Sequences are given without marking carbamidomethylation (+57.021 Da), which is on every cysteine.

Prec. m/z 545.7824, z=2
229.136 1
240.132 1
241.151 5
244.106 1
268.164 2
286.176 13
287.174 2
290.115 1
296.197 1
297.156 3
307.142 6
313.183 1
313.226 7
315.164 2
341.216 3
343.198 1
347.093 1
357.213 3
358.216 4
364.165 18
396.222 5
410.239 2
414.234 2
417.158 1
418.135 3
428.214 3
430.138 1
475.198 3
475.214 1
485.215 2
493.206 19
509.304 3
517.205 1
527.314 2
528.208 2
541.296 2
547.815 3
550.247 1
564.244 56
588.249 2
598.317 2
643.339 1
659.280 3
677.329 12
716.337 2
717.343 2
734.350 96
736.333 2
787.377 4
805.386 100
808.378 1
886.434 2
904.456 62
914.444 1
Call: SVVAGIAEGCK
Confidence in the match: confident
Mods: only the fixed ones
Chemical formula: C45H79N13O16S
Error: +1.3 ppm
Share of listed intensity explained: 85%
Bonds covered: 8 of 10
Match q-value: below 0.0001
Neutral mass: 1089.550 Da
Ions assigned: 268.164 b3-H2O | 286.176 b3 | 290.115 y2-NH3 | 307.142 y2 | 341.216 internal-VAGI | 357.213 b4 | 364.165 y3 | 396.222 b5-H2O | 414.234 b5 | 475.198 y4-H2O | 493.206 y4 | 509.304 b6-H2O | 527.314 b6 | 564.244 y5 | 677.329 y6 | 716.337 y7-H2O | 734.350 y7 | 787.377 y8-H2O | 805.386 y8 | 904.456 y9

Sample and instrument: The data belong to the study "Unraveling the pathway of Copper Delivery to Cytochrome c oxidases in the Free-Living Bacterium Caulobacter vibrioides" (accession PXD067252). Biological source: Caulobacter vibrioides NA1000. The sample: strain: NA1000; material: whole cells. Protein cleavage by trypsin. The data come from timsTOF Pro.